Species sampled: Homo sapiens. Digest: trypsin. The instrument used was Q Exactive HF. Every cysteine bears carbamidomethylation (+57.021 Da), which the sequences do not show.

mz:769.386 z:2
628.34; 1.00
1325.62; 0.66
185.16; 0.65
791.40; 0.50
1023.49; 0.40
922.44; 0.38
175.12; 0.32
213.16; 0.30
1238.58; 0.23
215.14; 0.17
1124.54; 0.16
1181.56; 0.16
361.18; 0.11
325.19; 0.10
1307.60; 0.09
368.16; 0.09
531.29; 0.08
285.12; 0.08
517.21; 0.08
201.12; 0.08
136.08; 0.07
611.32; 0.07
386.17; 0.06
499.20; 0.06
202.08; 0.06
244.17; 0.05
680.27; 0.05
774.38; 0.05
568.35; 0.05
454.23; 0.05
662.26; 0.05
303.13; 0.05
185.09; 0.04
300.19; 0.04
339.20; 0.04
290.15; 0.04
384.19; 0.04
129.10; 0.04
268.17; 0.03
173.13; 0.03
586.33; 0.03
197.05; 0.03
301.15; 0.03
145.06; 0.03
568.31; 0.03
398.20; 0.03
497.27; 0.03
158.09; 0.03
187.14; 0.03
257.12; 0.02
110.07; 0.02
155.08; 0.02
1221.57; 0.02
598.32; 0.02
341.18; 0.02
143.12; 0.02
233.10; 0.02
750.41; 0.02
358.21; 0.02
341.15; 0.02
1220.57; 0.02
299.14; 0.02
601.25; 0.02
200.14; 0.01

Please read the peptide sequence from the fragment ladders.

Given a precursor m/z of 769.386 and a charge of 2+, the neutral mass equals 1536.757 Da.

The y series is read from the C-terminus and starts from water plus a proton (19.018):
y1 175.12: +156.10 = R
y2 290.15: +115.03 = D
y3 361.18: +71.03 = A
y5 531.29: +170.11 = a gap that fits A + V, or G + L/I (order open)
y6 628.34: +97.05 = P
y7 791.40: +163.06 = Y
y8 922.44: +131.04 = M
y9 1023.49: +101.05 = T
y10 1124.54: +101.05 = T
y11 1181.56: +57.02 = G
y12 1238.58: +57.02 = G
y13 1325.62: +87.04 = S
How far from the last y ion to MH+? 212.14 = a gap that fits L/I + V (order open)

b series, N-terminal end first, starting from the mass of a proton (1.007):
b2 213.16: +212.15 = a gap that fits L/I + V (order open)
b3 300.19: +87.03 = S

From these steps alone: (212.15 Da)SGGTTMYP(170.11 Da)ADR.

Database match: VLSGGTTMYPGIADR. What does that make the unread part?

Gap 212.15 -> VL (212.152)
Gap 170.11 -> GI (170.106)
Its calculated mass is 1536.761 Da, and the precursor gives 1536.757.

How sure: 0.99
Fragment annotation: {"136.08": "immonium Y", "145.06": "int(SG)", "155.08": "int(PG)", "158.09": "y1-NH3", "173.13": "int(LS-CO)", "175.12": "y1", "185.16": "a2", "201.12": "int(LS)", "202.08": "int(SGG)", "213.16": "b2", "233.10": "int(TM)", "268.17": "int(PGI)", "290.15": "y2", "300.19": "b3", "303.13": "int(SGGT)", "339.20": "b4-H2O", "361.18": "y3", "454.23": "int(PGIAD)", "497.27": "b6-H2O", "531.29": "y5", "598.32": "b7-H2O", "611.32": "y6-NH3", "628.34": "y6", "774.38": "y7-NH3", "791.40": "y7", "922.44": "y8", "1023.49": "y9", "1124.54": "y10", "1181.56": "y11", "1220.57": "y12-H2O", "1221.57": "y12-H2O iso1", "1238.58": "y12", "1307.60": "y13-H2O", "1325.62": "y13"}